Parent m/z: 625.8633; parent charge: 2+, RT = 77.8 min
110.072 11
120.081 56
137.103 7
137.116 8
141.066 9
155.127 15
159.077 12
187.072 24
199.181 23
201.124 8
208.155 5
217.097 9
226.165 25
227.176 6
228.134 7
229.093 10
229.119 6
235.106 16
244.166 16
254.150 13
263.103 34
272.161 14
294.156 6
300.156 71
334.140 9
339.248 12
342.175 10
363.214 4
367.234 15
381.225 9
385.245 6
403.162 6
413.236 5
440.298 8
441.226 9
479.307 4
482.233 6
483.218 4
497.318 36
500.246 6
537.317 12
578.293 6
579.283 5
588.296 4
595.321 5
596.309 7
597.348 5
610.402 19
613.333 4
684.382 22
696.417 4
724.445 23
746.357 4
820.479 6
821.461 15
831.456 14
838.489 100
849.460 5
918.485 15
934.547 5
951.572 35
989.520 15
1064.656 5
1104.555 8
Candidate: ADLINNLGTIAK[Label:13C(6)15N(2)]
Chance of being right: 0.99
Modified residues: a heavy SILAC label on K12
Elemental formula: C48[13C]6H95N13[15N]2O18
Calculated monoisotopic mass: 1249.7122 Da
Explained intensity: 58%
Observed mass: 1249.712 Da
Residues whose order the peaks leave open: A1-D2
Ion assignments: 137.116 [y(1)-H2O] | 155.127 [y(1)] | 159.077 [a(2)] | 187.072 [b(2)] | 199.181 [int LI-CO] | 201.124 [int DL-CO] | 208.155 [y(2)-H2O] | 226.165 [y(2)] | 227.176 [int LI] | 228.134 [int IN] | 229.093 [int NN] | 229.119 [int DL] | 272.161 [a(3)] | 300.156 [b(3)] | 339.248 [y(3)] | 342.175 [int INN] | 385.245 [a(4)] | 413.236 [b(4)] | 440.298 [y(4)] | 479.307 [y(5)-H2O] | 497.318 [y(5)] | 610.402 [y(6)] | 724.445 [y(7)] | 820.479 [y(8)-H2O] | 821.461 [y(8)-NH3] | 838.489 [y(8)] | 934.547 [y(9)-NH3] | 951.572 [y(9)] | 1064.656 [y(10)]

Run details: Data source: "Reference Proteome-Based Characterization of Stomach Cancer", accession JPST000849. Sample origin: Homo sapiens. Recorded for this sample: strain: SNU-1; material: cells; health: stomach cancer; fraction: fraction 7. For digestion, trypsin was used. Data were collected with HCD fragmentation on Q Exactive.